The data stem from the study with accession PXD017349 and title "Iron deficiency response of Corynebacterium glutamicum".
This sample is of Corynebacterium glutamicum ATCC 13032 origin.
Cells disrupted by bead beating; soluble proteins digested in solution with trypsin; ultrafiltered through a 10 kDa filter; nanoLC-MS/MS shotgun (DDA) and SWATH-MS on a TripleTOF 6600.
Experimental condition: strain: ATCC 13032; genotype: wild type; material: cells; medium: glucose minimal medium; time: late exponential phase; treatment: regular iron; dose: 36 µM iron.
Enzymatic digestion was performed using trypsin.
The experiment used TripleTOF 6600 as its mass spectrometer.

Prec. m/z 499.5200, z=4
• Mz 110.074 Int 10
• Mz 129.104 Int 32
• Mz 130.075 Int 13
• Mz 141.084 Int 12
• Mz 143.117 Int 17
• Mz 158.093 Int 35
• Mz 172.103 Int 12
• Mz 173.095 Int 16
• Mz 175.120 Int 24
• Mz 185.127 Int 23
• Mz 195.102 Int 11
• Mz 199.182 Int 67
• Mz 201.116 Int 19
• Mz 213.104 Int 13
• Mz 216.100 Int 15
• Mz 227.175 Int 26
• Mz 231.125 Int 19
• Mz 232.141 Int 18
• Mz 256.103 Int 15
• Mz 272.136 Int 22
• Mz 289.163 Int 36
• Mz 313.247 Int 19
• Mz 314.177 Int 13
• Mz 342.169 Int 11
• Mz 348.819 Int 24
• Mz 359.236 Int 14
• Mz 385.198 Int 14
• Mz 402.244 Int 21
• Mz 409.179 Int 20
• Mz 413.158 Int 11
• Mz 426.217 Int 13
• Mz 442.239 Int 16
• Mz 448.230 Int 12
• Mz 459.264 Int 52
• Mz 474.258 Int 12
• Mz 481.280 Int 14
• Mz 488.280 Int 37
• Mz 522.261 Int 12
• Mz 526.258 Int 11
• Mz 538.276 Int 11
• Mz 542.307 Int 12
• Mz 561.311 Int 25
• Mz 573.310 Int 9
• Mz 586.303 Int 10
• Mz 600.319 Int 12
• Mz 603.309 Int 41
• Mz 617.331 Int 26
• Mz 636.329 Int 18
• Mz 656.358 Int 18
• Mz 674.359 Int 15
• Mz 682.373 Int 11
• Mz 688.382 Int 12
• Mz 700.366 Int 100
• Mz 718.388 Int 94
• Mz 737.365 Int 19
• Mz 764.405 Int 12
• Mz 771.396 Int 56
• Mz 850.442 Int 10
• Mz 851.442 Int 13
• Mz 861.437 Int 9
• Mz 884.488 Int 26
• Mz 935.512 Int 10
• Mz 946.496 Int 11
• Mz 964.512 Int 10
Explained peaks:
110.074	Imm-H
158.093	y(1)-NH3
175.120	y(1)
185.127	b(2)
216.100	internal NT
232.141	y(2)
272.136	y(3)-NH3
289.163	y(3)
314.177	b(3)
402.244	y(4)
442.239	y(5)-NH3
459.264	y(5)
542.307	y(6)-H2O
561.311	y(17)+++
573.310	y(12)++
600.319	y(7)-NH3
617.331	y(7)
700.366	y(8)-H2O
718.388	y(8)
850.442	b(8)
946.496	b(9)-NH3
Proposed peptide: LAEKHGVDLNTVTGTGIGGR (confidence 99%)
Error: -1.8 ppm; Explained intensity: 43%; Order not shown by the fragments: L1-A2, K4-D8, L9-V12, G14-T15